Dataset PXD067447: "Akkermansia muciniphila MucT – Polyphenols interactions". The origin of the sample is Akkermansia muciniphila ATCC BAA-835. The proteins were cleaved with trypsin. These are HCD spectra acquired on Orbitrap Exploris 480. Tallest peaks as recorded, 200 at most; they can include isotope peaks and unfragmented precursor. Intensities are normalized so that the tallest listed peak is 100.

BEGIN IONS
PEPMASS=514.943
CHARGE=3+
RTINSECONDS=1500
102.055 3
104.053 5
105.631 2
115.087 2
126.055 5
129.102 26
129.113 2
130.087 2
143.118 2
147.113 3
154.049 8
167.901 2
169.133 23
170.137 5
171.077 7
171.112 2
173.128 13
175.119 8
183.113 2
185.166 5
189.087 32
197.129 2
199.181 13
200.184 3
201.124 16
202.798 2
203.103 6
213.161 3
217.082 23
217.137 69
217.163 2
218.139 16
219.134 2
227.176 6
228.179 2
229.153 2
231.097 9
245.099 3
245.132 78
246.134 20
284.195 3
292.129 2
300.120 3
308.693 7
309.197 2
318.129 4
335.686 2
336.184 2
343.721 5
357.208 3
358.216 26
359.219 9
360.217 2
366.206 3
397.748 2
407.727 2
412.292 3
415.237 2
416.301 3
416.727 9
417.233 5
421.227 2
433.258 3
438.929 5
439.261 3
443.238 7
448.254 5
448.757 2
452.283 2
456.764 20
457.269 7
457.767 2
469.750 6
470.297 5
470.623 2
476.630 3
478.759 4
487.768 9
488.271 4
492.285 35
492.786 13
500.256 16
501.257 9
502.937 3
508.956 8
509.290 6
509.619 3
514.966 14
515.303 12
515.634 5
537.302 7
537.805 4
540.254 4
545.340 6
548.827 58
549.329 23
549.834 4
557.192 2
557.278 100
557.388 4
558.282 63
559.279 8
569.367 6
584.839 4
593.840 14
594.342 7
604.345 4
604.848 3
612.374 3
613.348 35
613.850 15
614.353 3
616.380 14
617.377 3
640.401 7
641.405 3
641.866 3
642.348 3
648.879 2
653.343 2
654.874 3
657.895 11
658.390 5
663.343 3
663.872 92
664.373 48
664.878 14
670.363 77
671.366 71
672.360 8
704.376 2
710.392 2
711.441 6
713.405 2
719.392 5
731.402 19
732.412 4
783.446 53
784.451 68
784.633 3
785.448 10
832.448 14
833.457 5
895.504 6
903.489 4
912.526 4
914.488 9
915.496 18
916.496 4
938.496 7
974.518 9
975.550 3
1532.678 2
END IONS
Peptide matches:
1. SETELAPEERLLR (99%)
Mods: none; Chemical formula: C65H111N19O24; Calculated monoisotopic mass: 1541.8049 Da; Bonds covered: 8 of 12; Observed mass: 1541.807 Da; Residues the ladder does not order: S1-E2, P7-E8, R10-L12
Matched peaks:
E immonium 102.06
R immonium 129.11
y1 175.12
a2 189.09
b2 217.08
b3-18 300.12
b3 318.13
y5^2+ 343.72
y7-17^2+ 448.25
y7-17^2+ iso1 448.76
y7^2+ 456.76
y7^2+ iso1 457.27
y7^2+ iso2 457.77
y8^2+ 492.29
y8^2+ iso1 492.79
y9^2+ 548.83
y9^2+ iso1 549.33
y9^2+ iso2 549.83
y4 557.39
y10-18^2+ 604.35
y10-18^2+ iso1 604.85
y10^2+ 613.35
y10^2+ iso1 613.85
y10^2+ iso2 614.35
y11^2+ 663.87
y11^2+ iso1 664.37
y11^2+ iso2 664.88
y12-18^2+ 719.39
y7-17 895.50
y7 912.53
Probably mixed in: DLKLVAATDAERLK, 3+, precursor 514.97. Ions: y1 147.11, y3 416.30, b4 470.30, y4 545.34, b5 569.37, y5 616.38, b6 640.40, b7 711.44, y6 731.40, y7 832.45, y8 903.49